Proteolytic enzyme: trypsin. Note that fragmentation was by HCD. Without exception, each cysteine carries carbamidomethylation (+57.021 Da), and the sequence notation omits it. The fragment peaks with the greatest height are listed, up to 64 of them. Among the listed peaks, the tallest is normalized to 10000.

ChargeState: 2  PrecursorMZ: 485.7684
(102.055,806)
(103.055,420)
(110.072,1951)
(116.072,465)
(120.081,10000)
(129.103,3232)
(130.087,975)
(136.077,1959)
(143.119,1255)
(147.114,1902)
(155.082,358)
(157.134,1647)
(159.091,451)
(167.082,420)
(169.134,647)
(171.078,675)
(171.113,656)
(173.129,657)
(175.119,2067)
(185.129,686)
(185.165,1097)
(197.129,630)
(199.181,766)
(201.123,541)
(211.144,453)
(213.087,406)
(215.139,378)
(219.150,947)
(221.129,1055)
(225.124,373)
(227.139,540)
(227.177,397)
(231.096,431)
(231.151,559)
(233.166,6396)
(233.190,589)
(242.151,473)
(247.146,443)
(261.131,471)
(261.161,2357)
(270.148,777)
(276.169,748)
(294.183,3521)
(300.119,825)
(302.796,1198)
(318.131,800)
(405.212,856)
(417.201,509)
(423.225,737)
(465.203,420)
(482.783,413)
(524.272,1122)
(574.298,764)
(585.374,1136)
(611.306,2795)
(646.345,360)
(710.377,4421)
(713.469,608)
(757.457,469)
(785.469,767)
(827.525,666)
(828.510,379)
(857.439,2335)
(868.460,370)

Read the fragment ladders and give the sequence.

From precursor m/z 485.7684 and charge 2+, the neutral mass comes to 969.522 Da.

y ions read from the C-terminal end; the starting point is water plus a proton (19.018):
y1 147.114: +128.096 = K
y2 294.183: +147.069 = F
y3 423.225: +129.042 = E
y4 524.272: +101.047 = T
y5 611.306: +87.034 = S
y6 710.377: +99.071 = V
y7 857.439: +147.062 = F
From the last y ion to the whole peptide (MH+): 113.09 = L/I

The peptide matched here is IFVSTEFK; its mass is calculated as 969.517 Da. The steps do not tell L from I, so the letters chosen there are not shown by the ladders.

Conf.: very high, 99%
Explained peaks: 102.055 -> E immonium; 120.081 -> F immonium; 129.103 -> y1-H2O; 130.087 -> y1-NH3; 147.114 -> y1; 213.087 -> internal TE-H2O; 219.150 -> internal FV-CO; 231.096 -> internal TE; 233.166 -> a2; 247.146 -> internal FV; 261.161 -> b2; 294.183 -> y2; 300.119 -> internal STE-H2O; 318.131 -> internal STE; 405.212 -> y3-H2O; 417.201 -> internal VSTE; 423.225 -> y3; 465.203 -> internal STEF; 524.272 -> y4; 611.306 -> y5; 710.377 -> y6; 857.439 -> y7